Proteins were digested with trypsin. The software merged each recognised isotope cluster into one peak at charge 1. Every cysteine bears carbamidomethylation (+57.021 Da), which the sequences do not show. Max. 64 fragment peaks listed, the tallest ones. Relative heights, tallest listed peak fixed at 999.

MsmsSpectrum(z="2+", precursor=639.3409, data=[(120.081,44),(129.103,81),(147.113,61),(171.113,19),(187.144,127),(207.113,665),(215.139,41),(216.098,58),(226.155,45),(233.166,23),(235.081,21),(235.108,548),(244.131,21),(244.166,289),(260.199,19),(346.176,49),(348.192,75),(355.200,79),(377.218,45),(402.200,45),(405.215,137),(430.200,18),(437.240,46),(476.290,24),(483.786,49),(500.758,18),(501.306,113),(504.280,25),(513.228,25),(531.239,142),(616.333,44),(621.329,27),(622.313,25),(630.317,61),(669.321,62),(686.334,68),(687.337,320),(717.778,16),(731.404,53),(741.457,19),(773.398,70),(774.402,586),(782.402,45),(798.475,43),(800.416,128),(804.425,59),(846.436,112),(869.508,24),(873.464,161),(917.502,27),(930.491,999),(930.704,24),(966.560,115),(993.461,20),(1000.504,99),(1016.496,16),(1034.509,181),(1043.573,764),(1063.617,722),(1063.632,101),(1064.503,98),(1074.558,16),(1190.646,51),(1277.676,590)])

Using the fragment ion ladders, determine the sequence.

Neutral precursor mass: 1276.667 Da, from m/z 639.3409 at charge 2+.

y series | from C-terminus | start H2O + H+ (19.018):
y1 147.113: +128.095 = K
y2 244.166: +97.053 = P
y4 501.306: +257.140 = a gap consistent with E + K, or R + T
y5 616.333: +115.027 = D
y7 774.402: +158.069 = a gap consistent with A + S, or G + T
y8 873.464: +99.062 = V
y9 930.491: +57.027 = G
y10 1043.573: +113.082 = L/I
y11 1190.646: +147.073 = F
From the last y ion to the intact peptide (MH+): 87.03 = S

b series (read from the N-terminus; start 1.007, a proton):
b2 235.108: +234.101 = a gap consistent with A + Y, or F + S, or H + P
b3 348.192: +113.084 = L/I
b4 405.215: +57.023 = G
b5 504.280: +99.065 = V
b 1034.509: +530.229 = an unassigned stretch
Difference between MH+ less water and the last b ion: 225.15 = a gap consistent with K + P

These steps get as far as SFLGV[158.069 Da]D[257.140 Da]PK, leaving the gaps open. L stands for leucine or isoleucine, which have the same mass.

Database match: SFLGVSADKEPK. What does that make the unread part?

SA accounts for the 158.069 gap (calc. 158.069).
KE accounts for the 257.140 gap (calc. 257.138).
The peptide's calculated mass is 1276.666 Da.

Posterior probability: 99%
Fragment matches:
m/z 120.081: imm(F)
m/z 129.103: y1-H2O
m/z 147.113: y1
m/z 171.113: int. LG
m/z 207.113: a2
m/z 226.155: y2-H2O
m/z 235.108: b2
m/z 244.131: int. DK
m/z 244.166: y2
m/z 348.192: b3
m/z 355.200: y3-H2O
m/z 377.218: a4
m/z 402.200: int. SADK
m/z 405.215: b4
m/z 437.240: y8++
m/z 476.290: a5
m/z 501.306: y4
m/z 504.280: b5
m/z 616.333: y5
m/z 774.402: y7
m/z 873.464: y8
m/z 930.491: y9
m/z 1016.496: b10-H2O
m/z 1034.509: b10
m/z 1043.573: y10
m/z 1190.646: y11
m/z 1277.676: p